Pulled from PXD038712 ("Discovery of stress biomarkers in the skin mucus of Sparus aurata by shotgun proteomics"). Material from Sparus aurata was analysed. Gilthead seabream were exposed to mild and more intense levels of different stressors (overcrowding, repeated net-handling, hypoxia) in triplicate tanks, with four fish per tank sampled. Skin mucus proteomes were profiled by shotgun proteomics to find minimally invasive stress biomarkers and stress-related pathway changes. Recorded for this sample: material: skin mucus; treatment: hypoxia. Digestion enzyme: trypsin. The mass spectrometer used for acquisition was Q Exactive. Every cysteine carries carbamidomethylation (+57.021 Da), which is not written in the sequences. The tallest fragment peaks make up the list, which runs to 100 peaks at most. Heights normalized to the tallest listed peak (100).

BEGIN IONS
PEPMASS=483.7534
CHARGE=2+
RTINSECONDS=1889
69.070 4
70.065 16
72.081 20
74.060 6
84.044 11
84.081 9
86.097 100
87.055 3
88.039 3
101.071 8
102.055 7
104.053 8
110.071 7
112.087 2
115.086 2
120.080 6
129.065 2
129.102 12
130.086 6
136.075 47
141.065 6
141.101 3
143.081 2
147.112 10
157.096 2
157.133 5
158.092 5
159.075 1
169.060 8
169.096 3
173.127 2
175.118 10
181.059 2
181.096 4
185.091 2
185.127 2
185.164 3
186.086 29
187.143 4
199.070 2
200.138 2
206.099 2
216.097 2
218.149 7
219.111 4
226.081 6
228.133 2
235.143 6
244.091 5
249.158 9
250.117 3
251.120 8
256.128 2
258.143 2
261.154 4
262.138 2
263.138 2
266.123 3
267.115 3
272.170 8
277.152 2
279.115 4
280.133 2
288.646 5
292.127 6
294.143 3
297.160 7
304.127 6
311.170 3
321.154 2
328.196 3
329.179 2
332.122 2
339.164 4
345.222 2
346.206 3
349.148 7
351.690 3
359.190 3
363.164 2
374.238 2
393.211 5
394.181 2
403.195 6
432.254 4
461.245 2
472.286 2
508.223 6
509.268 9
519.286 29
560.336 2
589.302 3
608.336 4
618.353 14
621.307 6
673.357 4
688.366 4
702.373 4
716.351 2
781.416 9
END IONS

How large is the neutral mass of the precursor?
965.492 Da. Working: subtract the proton mass 1.00728 from the m/z, then multiply by 2.

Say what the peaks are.
86.097	imm. L/I
136.075	imm. Y
186.086	b2
519.286	y5
72.081	imm. V
618.353	y6
175.118	y1
781.416	y7
169.060	b2-NH3
349.148	b3
235.143	internal YV-CO
158.092	a2
432.254	y4
87.055	imm. N
328.196	y3-NH3
263.138	internal YV
112.087	imm. R-NH3
321.154	a3
345.222	y3
258.143	internal SGL
332.122	b3-NH3

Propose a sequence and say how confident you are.
ANYVSSGLR
Reliability: 99%

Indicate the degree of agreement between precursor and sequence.
m/z calculated: 483.7538. Resulting error: -0.8 ppm.

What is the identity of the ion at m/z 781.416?
The peak at m/z 781.416 comes from y7, that is, the last 7 residues (YVSSGLR), charge 1+.